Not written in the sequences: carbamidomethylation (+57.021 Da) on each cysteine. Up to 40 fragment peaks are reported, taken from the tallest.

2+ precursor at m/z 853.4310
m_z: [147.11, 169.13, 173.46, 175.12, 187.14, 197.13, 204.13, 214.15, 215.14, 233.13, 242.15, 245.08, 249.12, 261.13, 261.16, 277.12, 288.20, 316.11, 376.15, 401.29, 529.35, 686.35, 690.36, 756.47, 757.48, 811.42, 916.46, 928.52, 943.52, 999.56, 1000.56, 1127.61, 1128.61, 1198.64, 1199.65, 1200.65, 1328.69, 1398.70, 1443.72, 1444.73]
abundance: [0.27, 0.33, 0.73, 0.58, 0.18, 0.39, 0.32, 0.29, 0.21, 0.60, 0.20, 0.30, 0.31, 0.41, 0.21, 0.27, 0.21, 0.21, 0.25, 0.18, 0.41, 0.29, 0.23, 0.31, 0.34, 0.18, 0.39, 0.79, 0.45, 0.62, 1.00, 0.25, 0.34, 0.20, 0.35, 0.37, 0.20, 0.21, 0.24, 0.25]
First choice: YDAQALKPFSYFAGK
Match confidence: tentative
Neutral mass: 1704.847 Da
Annotation:
m/z 147.11: y1 +K
m/z 204.13: y2 +G
m/z 916.46: y8
Probable co-eluting peptide: QLDEAM[+15.9949]AGDNIGALLR (2+), giving y1 175.12, b2 242.15, y2 288.20, y3 401.29, y5 529.35, y7 756.47, y9 928.52, y10 999.56

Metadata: Digest: trypsin. Fragmentation: HCD; instrument: Orbitrap Fusion.